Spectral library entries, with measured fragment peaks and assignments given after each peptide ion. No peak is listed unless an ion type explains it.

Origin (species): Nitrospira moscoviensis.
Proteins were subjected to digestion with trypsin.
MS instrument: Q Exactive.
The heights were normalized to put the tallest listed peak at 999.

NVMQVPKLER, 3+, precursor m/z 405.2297
(84.045 167) <imm E-H2O>
(84.082 487) <imm K-NH3>
(86.097 999) <imm L/I>
(87.056 175) <a1+>
(101.071 128) <imm Q>
(102.056 78) <imm E>
(104.054 671) <imm M>
(112.088 67) <imm R-NH3>
(158.093 109) <y1-NH3+>
(175.119 666) <y1+>
(186.124 770) <a2+>
(214.119 82) <b2+>
(304.162 103) <y2+>
(321.701 256) <y5++>
(417.246 233) <y3+>
(426.752 116) <y7-NH3++>
(545.339 106) <y4+>
(642.394 986) <y5+>
(741.465 157) <y6+>
(869.517 66) <y7+>
Assignment confidence: high

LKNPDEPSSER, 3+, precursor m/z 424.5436
(102.055 386) <imm E>
(112.087 60) <imm R-NH3>
(129.112 39) <imm R>
(157.097 96) <int(PS-CO)>
(158.091 87) <y1-NH3+>
(167.080 47) <int(PS-H2O)>
(175.118 678) <y1+>
(185.091 85) <int(PS)>
(212.102 82) <int(NP)>
(213.086 122) <int(PD)>
(217.081 52) <int(SE)>
(242.185 231) <b2+>
(243.143 62) <int(KN)>
(284.656 116) <b5++>
(287.133 61) <y2-NH3+>
(288.141 486) <y5++>
(304.160 126) <y2+>
(327.129 77) <int(NPD)>
(342.128 109) <int(PDE)>
(356.227 201) <b3+>
(391.191 261) <y3+>
(455.221 196) <int(KNPD)>
(456.169 55) <int(NPDE)>
(478.223 757) <y4+>
(557.262 134) <y5-H2O+>
(568.301 54) <b5+>
(575.275 999) <y5+>
(686.307 172) <y6-H2O+>
(697.349 41) <b6+>
(704.314 82) <y6+>
(916.390 70) <y8+>
Assignment confidence: high

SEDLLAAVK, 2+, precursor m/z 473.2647
(72.081 999) <imm V>
(84.045 91) <imm E-H2O>
(84.081 176) <imm K-NH3>
(86.097 870) <imm L/I>
(88.040 112) <imm D>
(102.055 99) <imm E>
(129.102 190) <y1-H2O+>
(130.086 140) <y1-NH3+>
(147.112 269) <y1+>
(189.086 941) <a2+>
(199.071 125) <b2-H2O+>
(217.081 512) <b2+>
(246.181 110) <y2+>
(256.165 108) <int(LAA)>
(317.218 115) <y3+>
(332.107 160) <b3+>
(342.200 135) <int(DLL)>
(388.256 140) <y4+>
(413.237 87) <int(DLLA)>
(501.337 88) <y5+>
(729.446 171) <y7+>
Assignment confidence: high